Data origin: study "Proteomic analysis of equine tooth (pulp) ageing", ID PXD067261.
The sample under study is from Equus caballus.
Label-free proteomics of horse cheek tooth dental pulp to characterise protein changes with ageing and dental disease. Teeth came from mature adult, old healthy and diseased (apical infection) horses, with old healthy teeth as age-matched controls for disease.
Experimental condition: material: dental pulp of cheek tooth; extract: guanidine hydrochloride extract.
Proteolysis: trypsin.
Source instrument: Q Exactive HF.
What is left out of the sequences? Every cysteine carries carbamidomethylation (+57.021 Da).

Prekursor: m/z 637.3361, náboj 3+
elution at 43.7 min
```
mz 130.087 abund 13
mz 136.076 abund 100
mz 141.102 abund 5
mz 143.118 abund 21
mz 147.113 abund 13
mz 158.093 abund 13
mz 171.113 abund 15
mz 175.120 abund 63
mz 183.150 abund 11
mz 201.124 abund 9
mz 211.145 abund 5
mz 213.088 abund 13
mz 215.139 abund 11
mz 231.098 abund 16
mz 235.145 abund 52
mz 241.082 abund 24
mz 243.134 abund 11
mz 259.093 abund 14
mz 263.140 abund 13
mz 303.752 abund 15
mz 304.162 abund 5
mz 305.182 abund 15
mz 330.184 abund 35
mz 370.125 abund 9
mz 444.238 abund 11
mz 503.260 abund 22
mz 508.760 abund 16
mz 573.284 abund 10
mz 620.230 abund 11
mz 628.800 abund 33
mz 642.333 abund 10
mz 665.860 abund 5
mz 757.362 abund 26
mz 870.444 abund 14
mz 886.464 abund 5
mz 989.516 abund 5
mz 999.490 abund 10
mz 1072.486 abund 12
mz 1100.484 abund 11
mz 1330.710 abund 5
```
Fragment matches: 147.113 -> y1 +K, 305.182 -> y3 +TG, 886.464 -> y9, 1330.710 -> y13, 665.860 -> y13++, 263.140 -> b2 +YV, 130.087 -> y1-NH3, 201.124 -> y4-NH3++, 235.145 -> a2, 136.076 -> imm(Y)
Possible peptides: {"YVAVM(ox)PPHIAGDQPLTGK": 0.90}
Modified residues: oxidation on M5
Elemental formula: C86H136N22O25S
Error: +5.1 ppm
Explained intensity: 32%
Observed mass: 1908.986 Da